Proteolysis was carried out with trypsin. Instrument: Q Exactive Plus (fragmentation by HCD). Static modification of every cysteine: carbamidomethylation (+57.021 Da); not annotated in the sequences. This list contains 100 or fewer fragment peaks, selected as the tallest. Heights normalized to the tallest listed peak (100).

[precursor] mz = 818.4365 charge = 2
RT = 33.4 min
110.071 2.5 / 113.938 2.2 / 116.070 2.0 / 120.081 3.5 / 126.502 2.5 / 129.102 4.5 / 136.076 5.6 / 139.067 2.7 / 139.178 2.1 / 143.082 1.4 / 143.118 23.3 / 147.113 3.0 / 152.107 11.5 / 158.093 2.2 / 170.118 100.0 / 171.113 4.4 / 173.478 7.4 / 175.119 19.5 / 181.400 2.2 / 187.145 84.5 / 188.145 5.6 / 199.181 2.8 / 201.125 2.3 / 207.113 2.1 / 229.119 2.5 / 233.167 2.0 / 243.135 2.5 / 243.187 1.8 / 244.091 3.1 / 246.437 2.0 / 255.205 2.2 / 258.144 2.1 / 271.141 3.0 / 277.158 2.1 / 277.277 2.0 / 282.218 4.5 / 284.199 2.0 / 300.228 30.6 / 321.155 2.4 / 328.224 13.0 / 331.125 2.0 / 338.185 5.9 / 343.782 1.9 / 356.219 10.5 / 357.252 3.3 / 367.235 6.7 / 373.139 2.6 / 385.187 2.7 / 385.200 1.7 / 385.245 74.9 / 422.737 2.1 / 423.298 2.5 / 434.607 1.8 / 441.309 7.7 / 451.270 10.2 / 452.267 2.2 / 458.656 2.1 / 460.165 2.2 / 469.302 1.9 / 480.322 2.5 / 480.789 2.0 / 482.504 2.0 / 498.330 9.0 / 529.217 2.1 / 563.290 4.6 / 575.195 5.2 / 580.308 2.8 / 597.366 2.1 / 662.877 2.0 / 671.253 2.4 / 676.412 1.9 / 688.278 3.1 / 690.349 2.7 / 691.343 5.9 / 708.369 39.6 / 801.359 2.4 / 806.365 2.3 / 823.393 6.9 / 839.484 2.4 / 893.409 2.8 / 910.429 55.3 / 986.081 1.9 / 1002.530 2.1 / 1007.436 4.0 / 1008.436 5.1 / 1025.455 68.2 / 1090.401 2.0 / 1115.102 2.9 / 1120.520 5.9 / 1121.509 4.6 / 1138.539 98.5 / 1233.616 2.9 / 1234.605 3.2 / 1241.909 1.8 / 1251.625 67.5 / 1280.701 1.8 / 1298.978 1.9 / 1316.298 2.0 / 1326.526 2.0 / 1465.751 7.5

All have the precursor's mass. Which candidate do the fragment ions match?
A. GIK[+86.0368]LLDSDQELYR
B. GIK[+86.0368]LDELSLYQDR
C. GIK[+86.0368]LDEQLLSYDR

Candidate A, GIK[+86.0368]LLDSDQELYR.

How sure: 90%
Explained peaks: 136.076: imm. Y, 143.118: a2, 158.093: y1-NH3, 171.113: b2, 175.119: y1, 201.125: internal LD-CO, 229.119: internal LD, 243.135: internal EL, 244.091: internal DQ, 277.158: internal LY, 300.228: internal IK[+86.0368]-CO, 321.155: y2-NH3, 328.224: internal IK[+86.0368], 331.125: internal SDQ, 338.185: y2, 357.252: a3, 367.235: b3-H2O, 373.139: internal DQE, 385.245: b3, 441.309: internal IK[+86.0368]L, 451.270: y3, 460.165: internal SDQE, 480.322: b4-H2O, 498.330: b4, 563.290: y4-NH3, 580.308: y4, 691.343: y5-NH3, 708.369: y5, 806.365: y6-NH3, 823.393: y6, 893.409: y7-NH3, 910.429: y7, 1007.436: y8-H2O, 1008.436: y8-NH3, 1025.455: y8, 1120.520: y9-H2O, 1121.509: y9-NH3, 1138.539: y9, 1233.616: y10-H2O, 1234.605: y10-NH3, 1251.625: y10, 1465.751: y11